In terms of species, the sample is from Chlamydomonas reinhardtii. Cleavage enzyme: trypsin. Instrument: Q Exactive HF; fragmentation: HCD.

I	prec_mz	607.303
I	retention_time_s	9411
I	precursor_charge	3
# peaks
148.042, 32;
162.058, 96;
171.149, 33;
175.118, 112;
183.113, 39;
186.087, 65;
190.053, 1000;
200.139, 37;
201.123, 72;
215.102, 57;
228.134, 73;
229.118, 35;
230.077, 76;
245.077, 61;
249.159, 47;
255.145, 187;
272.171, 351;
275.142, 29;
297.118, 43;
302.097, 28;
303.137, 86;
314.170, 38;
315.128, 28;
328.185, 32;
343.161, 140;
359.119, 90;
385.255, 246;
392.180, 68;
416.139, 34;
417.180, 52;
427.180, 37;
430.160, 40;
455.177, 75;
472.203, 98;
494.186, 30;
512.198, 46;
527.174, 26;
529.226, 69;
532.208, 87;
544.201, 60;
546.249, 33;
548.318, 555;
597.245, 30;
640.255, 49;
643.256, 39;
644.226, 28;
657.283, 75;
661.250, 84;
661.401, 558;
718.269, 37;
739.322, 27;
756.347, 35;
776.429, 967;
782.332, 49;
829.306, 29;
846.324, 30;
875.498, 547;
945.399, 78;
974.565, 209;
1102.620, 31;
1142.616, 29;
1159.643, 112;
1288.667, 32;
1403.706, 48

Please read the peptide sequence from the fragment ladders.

Precursor m/z 607.303, charge 3+, neutral mass 1818.887 Da.

y series, C-terminal residue first, counted from water plus a proton (19.018):
y1 175.118: +156.100 = R
y2 272.171: +97.053 = P
y3 385.255: +113.084 = L/I
y4 548.318: +163.063 = Y
y5 661.401: +113.083 = L/I
y6 776.429: +115.028 = D
y7 875.498: +99.069 = V
y8 974.565: +99.067 = V
y9 1102.620: +128.055 = Q
y10 1159.643: +57.023 = G
y12 1403.706: +244.063 = a gap that may be D + E (this step gives no order)
Gap between the last y ion and the whole peptide (MH+): 416.19 = a gap, not read here

Here is the b series, read from the N-terminus and starting from a proton (1.007):
b1 190.053: +189.046 = M(+15.99) with the terminal +42.01
b2 303.137: +113.084 = L/I
b3 417.180: +114.043 = N
b4 532.208: +115.028 = D
b5 661.250: +129.042 = E
b6 718.269: +57.019 = G
b7 846.324: +128.055 = Q
b8 945.399: +99.075 = V

With a calculated mass of 1818.882 Da, (ac)-M(ox)INDEGQVVDLYIPR is the matched peptide. The steps do not tell L from I, so the letters chosen there are not shown by the ladders.

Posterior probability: 0.99
Identified fragments: a1 = 162.058 | y1 = 175.118 | GQ internal = 186.087 | b1 = 190.053 | IN-CO internal = 200.139 | DL-CO internal = 201.123 | VD internal = 215.102 | IN internal = 228.134 | DL internal = 229.118 | ND internal = 230.077 | DE internal = 245.077 | y2-NH3 = 255.145 | y2 = 272.171 | a2 = 275.142 | EGQ-H2O internal = 297.118 | DEG internal = 302.097 | b2 = 303.137 | VVD internal = 314.170 | EGQ internal = 315.128 | VDL internal = 328.185 | IND internal = 343.161 | NDE internal = 359.119 | y3 = 385.255 | DLY internal = 392.180 | NDEG internal = 416.139 | b3 = 417.180 | INDE internal = 472.203 | b4 = 532.208 | y4 = 548.318 | b5-NH3 = 644.226 | b5 = 661.250 | y5 = 661.401 | b6 = 718.269 | y6 = 776.429 | b7-CH4SO = 782.332 | b7-NH3 = 829.306 | b7 = 846.324 | y7 = 875.498 | b8 = 945.399 | y8 = 974.565 | y9 = 1102.620 | y10-NH3 = 1142.616 | y10 = 1159.643 | y12 = 1403.706